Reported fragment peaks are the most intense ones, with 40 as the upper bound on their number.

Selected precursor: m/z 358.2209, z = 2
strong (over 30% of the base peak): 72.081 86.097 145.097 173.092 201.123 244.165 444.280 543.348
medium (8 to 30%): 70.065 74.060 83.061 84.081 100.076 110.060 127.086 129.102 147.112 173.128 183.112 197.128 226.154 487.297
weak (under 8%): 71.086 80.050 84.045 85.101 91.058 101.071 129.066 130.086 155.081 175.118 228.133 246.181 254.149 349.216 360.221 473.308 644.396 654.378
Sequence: ATVSLPK - confident
PTMs: none; Formula: C32H58N8O10; Calculated monoisotopic mass: 714.4276 Da; Precursor mass error: -0.5 ppm; Bonds covered: 5 of 6; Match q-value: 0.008; Measured neutral mass: 714.427 Da; Stretches of unproven order: S4-L5
Identified fragments: 70.07: P immonium, 72.08: V immonium, 74.06: T immonium, 84.08: K-NH3 immonium, 86.10: L/I immonium, 129.10: y(1)-H2O, 130.09: y(1)-NH3, 145.10: a(2), 147.11: y(1), 155.08: b(2)-H2O, 173.09: b(2), 173.13: int(TV-CO), 183.11: int(TV-H2O), 201.12: int(TV), 226.15: y(2)-H2O, 244.17: y(2), 254.15: b(3)-H2O, 349.22: parent-H2O 2+, 444.28: y(4), 543.35: y(5), 644.40: y(6)

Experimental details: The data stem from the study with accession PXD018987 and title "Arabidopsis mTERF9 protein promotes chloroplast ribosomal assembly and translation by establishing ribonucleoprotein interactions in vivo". Species sampled: Arabidopsis thaliana. Digestion protease: trypsin. Recorded on Q Exactive.